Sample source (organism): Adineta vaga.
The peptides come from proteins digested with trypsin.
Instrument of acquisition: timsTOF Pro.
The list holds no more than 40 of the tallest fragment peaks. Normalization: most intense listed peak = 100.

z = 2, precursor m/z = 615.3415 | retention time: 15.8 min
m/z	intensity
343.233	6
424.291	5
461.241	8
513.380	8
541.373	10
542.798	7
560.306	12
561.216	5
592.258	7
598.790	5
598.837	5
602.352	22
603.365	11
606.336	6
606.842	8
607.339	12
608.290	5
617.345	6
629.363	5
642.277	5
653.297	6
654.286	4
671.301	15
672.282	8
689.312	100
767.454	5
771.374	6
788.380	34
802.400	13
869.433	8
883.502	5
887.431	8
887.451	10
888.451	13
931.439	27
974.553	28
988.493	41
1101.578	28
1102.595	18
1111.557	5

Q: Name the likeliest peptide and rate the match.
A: KLTVVPEDNSK
Match confidence: secure, 99%

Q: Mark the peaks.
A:
mz,ion
689.31,y6
988.49,y9
788.38,y7
1101.58,y10
671.30,y6-H2O
607.34,precursor-H2O^2+ 2nd isotope
887.45,y8
541.37,b5
672.28,y6-NH3
606.84,precursor-H2O^2+ isotope
513.38,a5
869.43,y8-H2O
592.26,y5
606.34,precursor-H2O^2+
343.23,b3
424.29,b4-H2O

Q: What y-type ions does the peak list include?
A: y5, y6, y7, y8, y9 and y10.

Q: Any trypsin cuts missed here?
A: The sequence shows 1: after K1.

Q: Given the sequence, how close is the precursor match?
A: Theoretical m/z = 615.3404, thus error = +1.7 ppm.

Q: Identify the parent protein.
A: Uncharacterized protein (EDS130_LOCUS9512, A0A813ZAA8, Adineta ricciae), residues 1509 to 1519 (shared; other genes: 6).